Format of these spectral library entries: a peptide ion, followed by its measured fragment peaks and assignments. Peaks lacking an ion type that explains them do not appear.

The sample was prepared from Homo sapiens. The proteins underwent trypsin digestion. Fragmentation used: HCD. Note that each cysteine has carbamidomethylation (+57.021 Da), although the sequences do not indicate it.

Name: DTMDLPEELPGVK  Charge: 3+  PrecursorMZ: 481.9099
• 102.056|33% <E immonium>
• 104.054|18% <M immonium>
• 129.103|22% <y1-H2O>
• 147.114|25% <y1>
• 189.088|43% <a2>
• 200.632|13% <y4²⁺>
• 217.083|39% <b2>
• 254.151|22% <internal PGV>
• 356.147|17% <internal PEE>
• 400.258|100% <y4>
• 434.745|33% <y8²⁺>
• 463.152|26% <b4>
• 513.342|23% <y5>
• 642.386|27% <y6>
• 771.428|21% <y7>
• 868.480|17% <y8>
Confidence in the match: 0.99

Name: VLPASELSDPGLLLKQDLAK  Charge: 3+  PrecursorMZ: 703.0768
• 147.113|10% <y1>
• 169.097|27% <internal PA>
• 185.165|39% <a2>
• 213.159|14% <b2>
• 256.129|12% <internal PAS>
• 385.171|13% <internal PASE>
• 498.255|11% <internal PASEL>
• 598.373|100% <y11²⁺>
• 632.353|83% <y18³⁺>
• 655.886|8% <y12²⁺>
• 699.404|17% <y13²⁺>
• 755.944|22% <y14²⁺>
• 815.497|20% <y7>
• 820.465|10% <y15²⁺>
• 863.981|50% <y16²⁺>
• 899.500|23% <y17²⁺>
• 928.581|15% <y8>
• 948.025|35% <y18²⁺>
• 1195.738|36% <y11>
Confidence in the match: 0.90

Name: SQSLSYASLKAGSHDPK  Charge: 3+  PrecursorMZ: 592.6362
• 110.072|7% <H immonium>
• 129.102|29% <y1-H2O>
• 136.076|8% <Y immonium>
• 147.113|13% <y1>
• 173.129|12% <internal SL-CO>
• 199.071|11% <b2-NH3>
• 201.123|9% <internal SL>
• 216.098|43% <b2>
• 226.155|16% <y2-H2O>
• 244.165|100% <y2>
• 285.120|8% <b3-H2O>
• 303.131|8% <b3>
• 555.797|5% <y11²⁺>
• 637.328|5% <y12²⁺>
• 640.304|6% <y6>
• 680.848|9% <y13²⁺>
• 711.341|12% <y7>
• 737.379|5% <y14²⁺>
• 780.902|17% <y15²⁺>
• 839.433|8% <y8>
• 1039.540|5% <y10>
Confidence in the match: 0.99